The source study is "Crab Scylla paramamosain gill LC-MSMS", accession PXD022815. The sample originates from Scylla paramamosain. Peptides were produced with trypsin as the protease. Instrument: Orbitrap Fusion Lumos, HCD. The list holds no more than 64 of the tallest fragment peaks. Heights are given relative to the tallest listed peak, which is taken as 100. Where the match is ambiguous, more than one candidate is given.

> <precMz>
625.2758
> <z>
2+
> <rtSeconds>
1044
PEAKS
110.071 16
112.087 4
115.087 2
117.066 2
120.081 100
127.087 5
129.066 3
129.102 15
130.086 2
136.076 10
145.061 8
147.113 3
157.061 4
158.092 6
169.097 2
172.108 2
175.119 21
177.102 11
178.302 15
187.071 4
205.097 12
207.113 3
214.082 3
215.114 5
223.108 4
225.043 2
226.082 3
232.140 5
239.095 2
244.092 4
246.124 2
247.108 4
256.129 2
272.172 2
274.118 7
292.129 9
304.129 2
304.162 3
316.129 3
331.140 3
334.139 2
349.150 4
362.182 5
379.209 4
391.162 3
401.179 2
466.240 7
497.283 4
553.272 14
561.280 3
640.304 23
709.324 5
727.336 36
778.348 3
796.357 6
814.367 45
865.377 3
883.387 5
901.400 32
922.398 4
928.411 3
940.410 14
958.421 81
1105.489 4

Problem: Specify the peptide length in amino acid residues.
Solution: Length: 13 residues.

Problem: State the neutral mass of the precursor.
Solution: Neutral mass: 1248.537 Da; formula: (m/z − 1.00728) × 2.

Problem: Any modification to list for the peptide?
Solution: Negative.

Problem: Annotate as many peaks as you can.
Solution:
- imm(F), 120.081
- y10, 958.421
- y8, 814.367
- y7, 727.336
- y9, 901.400
- y6, 640.304
- y1, 175.119
- y10-H2O, 940.410
- y5, 553.272
- int GF, 205.097
- int GF-CO, 177.102
- b3, 292.129
- b2, 145.061
- y4, 466.240
- b3-H2O, 274.118
- y1-NH3, 158.092
- y8-H2O, 796.357
- y3-NH3, 362.182
- y9-H2O, 883.387
- y2, 232.140
- y7-H2O, 709.324
- y2-NH3, 215.114
- y3, 379.209
- b4, 349.150
- imm(R-NH3), 112.087
- y11, 1105.489
- b4-H2O, 331.140
- a2, 117.066

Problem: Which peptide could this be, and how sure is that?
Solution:
- SGFGSSSSSSFGR (prob. 99%)

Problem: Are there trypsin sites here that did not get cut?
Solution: Count: 0.

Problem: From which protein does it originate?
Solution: Uncharacterized protein (O3P69_016074, A0AAW0TCB4), residues 233 to 245.

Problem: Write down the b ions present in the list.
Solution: b2, b3 and b4.

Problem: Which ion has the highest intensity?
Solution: The peak at m/z 120.081 belongs to imm(F), i.e. the immonium ion of phenylalanine.